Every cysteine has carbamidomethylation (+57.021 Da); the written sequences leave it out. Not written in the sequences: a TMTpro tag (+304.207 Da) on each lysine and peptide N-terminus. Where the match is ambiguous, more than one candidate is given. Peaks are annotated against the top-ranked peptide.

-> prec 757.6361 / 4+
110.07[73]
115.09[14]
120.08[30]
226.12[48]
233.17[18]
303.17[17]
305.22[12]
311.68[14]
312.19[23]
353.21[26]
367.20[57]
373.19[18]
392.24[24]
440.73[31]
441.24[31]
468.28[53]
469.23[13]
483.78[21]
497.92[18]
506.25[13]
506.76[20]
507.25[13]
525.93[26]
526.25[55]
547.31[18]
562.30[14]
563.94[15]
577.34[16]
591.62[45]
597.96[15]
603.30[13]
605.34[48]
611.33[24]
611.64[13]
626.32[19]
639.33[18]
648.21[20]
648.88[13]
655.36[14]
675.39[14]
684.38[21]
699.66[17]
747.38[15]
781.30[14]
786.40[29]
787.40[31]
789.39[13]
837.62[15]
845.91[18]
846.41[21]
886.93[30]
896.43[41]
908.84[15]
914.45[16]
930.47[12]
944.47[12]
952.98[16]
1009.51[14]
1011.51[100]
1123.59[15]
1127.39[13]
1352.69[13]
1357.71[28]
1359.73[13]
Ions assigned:
110.07	imm. H
120.08	imm. F
226.12	int. PQ
303.17	b2++
367.20	b3++
440.73	b4++
441.24	b4++ M+1
468.28	b1
469.23	y3
506.25	y8++
525.93	b10+++
526.25	y4
563.94	b11+++
577.34	a2
605.34	b2
611.33	b7++
639.33	y5
786.40	y6
886.93	b12-H2O++
914.45	y7
1011.51	y8
Proposed peptide: YHQFIVECHGNTLLPQFLGMYR
ID confidence: 99%
Elemental formula: C133[13C]7H208N34[15N]2O35S2
Explained intensity: 49%
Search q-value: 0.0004
From protein: Phosphatidylinositol 5-phosphate 4-kinase type-2 beta (PIP4K2B, P78356)
Position in protein: 167-188
Taxon: Homo sapiens
Neutral mass: 3026.515 Da
Residues the ladder does not order: I5-E7, C8-G10, T12-L14, M20-R22

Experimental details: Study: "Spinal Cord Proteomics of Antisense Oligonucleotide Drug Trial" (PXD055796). Organism of origin: Homo sapiens. Sample details: run type: fraction series; material: spinal cord tissue; extract: high-pH reversed-phase peptide fraction; fraction: 28. Protease: trypsin. Spectra were acquired by HCD fragmentation; the instrument was Orbitrap Astral.